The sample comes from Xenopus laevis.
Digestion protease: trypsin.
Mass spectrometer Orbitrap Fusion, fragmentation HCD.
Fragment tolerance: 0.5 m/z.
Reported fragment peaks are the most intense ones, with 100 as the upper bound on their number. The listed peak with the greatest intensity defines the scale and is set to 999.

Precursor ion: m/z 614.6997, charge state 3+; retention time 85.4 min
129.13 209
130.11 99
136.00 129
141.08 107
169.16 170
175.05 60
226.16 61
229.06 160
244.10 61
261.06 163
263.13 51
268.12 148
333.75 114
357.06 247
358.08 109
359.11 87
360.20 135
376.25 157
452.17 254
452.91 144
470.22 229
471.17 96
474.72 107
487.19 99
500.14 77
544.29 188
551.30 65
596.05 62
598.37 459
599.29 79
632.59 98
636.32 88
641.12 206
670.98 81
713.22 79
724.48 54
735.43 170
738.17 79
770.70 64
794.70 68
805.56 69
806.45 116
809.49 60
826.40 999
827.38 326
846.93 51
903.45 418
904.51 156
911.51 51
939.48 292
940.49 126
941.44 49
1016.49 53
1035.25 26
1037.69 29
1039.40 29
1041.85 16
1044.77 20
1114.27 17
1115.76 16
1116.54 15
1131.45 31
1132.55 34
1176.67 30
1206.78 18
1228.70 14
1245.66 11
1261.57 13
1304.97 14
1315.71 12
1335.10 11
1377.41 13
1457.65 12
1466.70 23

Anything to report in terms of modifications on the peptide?
No modification to report.

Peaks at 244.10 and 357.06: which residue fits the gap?
Peak-to-peak difference 112.96; matches leucine or isoleucine (L/I), residue mass 113.08.

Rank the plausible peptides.
#1 RSLLQLDLPAVYLVNK (confidence 0.99)

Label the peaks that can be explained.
[(136.00, "immonium Y"), (226.16, "b2-H2O"), (244.10, "b2"), (261.06, "y2"), (357.06, "b3"), (360.20, "y3"), (452.17, "y8^2 or b4-H2O"), (470.22, "b4 or b8^2"), (598.37, "b5"), (599.29, "b5 isotope"), (636.32, "y5"), (735.43, "y6"), (806.45, "y7"), (809.49, "b7-NH3"), (826.40, "b7"), (827.38, "b7 isotope"), (903.45, "y8"), (904.51, "y8 isotope"), (939.48, "b8"), (940.49, "b8 isotope"), (1016.49, "y9"), (1131.45, "y10")]